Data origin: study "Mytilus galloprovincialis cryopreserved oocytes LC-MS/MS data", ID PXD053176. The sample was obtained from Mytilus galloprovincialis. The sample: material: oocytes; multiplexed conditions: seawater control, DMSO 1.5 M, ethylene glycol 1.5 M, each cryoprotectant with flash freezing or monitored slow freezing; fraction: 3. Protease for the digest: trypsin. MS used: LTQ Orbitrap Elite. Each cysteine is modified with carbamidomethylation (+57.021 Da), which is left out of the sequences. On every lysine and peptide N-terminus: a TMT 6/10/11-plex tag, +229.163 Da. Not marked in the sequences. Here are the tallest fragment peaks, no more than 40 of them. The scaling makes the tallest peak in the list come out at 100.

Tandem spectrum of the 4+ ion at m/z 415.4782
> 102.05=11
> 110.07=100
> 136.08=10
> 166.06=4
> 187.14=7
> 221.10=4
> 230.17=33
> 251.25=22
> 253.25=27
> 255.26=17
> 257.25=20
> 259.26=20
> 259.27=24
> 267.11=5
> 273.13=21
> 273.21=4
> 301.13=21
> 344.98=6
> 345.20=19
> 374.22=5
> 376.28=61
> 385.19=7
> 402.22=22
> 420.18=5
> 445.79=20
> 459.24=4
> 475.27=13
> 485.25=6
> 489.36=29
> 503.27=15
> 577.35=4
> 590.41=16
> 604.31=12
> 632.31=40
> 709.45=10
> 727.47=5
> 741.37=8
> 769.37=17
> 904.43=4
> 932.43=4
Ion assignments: y(1)+ at 376.28; y(2)+ at 489.36; y(3)+ at 590.41; y(4)+ at 727.47; b(1)+ at 345.20; b(2)+ at 402.22; b(3)+ at 503.27; b(4)+ at 632.31; b(5)+ at 769.37; b(5)++ at 385.19; b(6)+ at 932.43; y(4)-H2O+ at 709.45; b(3)-H2O+ at 485.25; a(2)+ at 374.22; a(3)+ at 475.27; a(4)+ at 604.31; a(5)+ at 741.37; a(6)+ at 904.43; internal EH at 267.11; internal HY-CO at 273.13; internal HY at 301.13; imm. E at 102.05; imm. H at 110.07; imm. Y at 136.08; whole tag at 230.17
Best hit: DGTEHYHTLK
ID confidence: very strong, 99%
Close rivals: nothing close
Modified residues: only the fixed ones | Formula: C68[13C]8H117N17[15N]2O22 | Monoisotopic mass: 1657.8830 Da | Mass error: +0.4 ppm | Intensity explained: 72% | Measured neutral mass: 1657.884 Da